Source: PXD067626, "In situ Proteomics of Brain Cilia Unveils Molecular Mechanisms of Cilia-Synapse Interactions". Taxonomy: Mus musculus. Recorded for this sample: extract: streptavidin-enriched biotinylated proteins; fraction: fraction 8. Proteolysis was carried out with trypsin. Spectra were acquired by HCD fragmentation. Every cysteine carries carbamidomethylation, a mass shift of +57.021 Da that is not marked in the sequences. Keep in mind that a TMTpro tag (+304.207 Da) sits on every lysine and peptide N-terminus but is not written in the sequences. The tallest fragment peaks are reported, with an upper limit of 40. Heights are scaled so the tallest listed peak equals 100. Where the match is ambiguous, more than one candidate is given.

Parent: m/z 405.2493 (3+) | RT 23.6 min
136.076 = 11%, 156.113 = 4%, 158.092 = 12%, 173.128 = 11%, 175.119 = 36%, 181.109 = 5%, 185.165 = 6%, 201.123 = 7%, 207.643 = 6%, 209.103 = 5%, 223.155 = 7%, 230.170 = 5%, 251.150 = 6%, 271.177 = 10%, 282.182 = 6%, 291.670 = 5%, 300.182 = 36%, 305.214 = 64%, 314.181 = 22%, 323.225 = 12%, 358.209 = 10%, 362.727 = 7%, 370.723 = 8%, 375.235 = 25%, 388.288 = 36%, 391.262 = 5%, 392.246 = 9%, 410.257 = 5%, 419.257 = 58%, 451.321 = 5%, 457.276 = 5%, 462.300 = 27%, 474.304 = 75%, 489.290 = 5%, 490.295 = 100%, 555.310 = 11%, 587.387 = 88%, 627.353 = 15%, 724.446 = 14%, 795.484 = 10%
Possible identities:
1. NAHLVSLR 99%
Formula: C47[13C]7H93N15[15N]2O14
Calculated monoisotopic mass: 1212.7263 Da
Precursor error: -0.2 ppm
Cleavages seen: 6 of 7
Protein match: 2-oxoglutarate dehydrogenase-like, mitochondrial (Ogdhl, E9Q7L0)
Position in protein: 1005-1012
Taxon: Mus musculus
Neutral mass: 1212.726 Da
Residues the ladder does not order: S6-L7
Peak identities: y1-NH3 158.092, internal SL-CO 173.128, y1 175.119, internal AH-CO 181.109, internal SL 201.123, internal AH 209.103, internal HL-CO 223.155, internal HL 251.150, y2-NH3 271.177, cleaved tag 305.214, b3^2 314.181, y3-NH3 358.209, y6^2 362.727, b4^2 370.723, y3 375.235, a1 391.262, b1 419.257, y4-NH3 457.276, a2 462.300, y4 474.304, b2 490.295, y5 587.387, b3 627.353, y6 724.446, y7 795.484